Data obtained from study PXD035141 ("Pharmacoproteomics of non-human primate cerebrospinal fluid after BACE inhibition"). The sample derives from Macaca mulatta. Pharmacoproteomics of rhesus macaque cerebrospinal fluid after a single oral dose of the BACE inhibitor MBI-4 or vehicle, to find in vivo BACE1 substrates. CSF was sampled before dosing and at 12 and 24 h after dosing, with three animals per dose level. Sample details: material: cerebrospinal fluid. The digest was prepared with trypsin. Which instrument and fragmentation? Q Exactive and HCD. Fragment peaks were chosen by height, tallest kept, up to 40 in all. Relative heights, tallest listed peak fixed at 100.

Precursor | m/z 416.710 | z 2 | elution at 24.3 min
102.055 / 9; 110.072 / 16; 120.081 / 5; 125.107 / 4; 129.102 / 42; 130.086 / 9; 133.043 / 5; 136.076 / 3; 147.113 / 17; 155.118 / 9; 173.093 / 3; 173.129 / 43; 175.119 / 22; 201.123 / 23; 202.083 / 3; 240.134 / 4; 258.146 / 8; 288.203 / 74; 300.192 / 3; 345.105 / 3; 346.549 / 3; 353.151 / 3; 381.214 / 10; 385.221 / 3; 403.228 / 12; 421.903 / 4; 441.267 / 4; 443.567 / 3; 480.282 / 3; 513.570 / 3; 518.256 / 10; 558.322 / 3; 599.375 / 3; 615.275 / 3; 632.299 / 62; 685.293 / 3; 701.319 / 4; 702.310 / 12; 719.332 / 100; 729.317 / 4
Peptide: LSNDDLR (very strong)
Elemental formula: C33H57N11O14
Bonds covered: 6 of 6
Organism: Macaca mulatta
Assignments: 173.129 (a2); 175.119 (y1); 201.123 (b2); 202.083 (int(SN)); 288.203 (y2); 345.105 (int(NDD)); 385.221 (y3-H2O); 403.228 (y3); 518.256 (y4); 615.275 (y5-NH3); 632.299 (y5); 701.319 (y6-H2O); 702.310 (y6-NH3); 719.332 (y6)